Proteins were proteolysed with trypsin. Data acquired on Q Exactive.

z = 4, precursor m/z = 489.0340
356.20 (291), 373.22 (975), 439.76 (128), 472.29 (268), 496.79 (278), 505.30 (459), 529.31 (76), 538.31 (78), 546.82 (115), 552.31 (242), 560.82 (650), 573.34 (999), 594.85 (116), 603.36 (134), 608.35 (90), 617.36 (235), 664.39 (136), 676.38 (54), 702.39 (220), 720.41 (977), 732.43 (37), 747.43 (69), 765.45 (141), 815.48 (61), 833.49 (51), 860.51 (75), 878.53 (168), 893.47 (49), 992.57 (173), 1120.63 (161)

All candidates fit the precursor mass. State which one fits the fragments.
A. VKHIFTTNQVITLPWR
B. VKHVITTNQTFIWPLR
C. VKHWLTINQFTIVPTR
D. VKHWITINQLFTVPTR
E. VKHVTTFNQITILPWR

The peptide is VKHWITINQLFTVPTR (D). Matched fragment ions of the b and y series: 0 for A, 0 for B, 12 for C, 15 for D and 0 for E.

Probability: 0.99
Identified fragments:
- 356.20: y3-NH3
- 373.22: y3
- 439.76: b7^2
- 472.29: y4
- 496.79: b8^2
- 552.31: b9-NH3^2
- 560.82: b9^2
- 573.34: y5
- 594.85: y10^2
- 608.35: b10-H2O^2
- 617.36: b10^2
- 664.39: b5
- 702.39: y6-H2O
- 720.41: y6
- 747.43: b6-H2O
- 765.45: b6
- 815.48: y7-H2O
- 833.49: y7
- 860.51: b7-H2O
- 878.53: b7
- 992.57: b8
- 1120.63: b9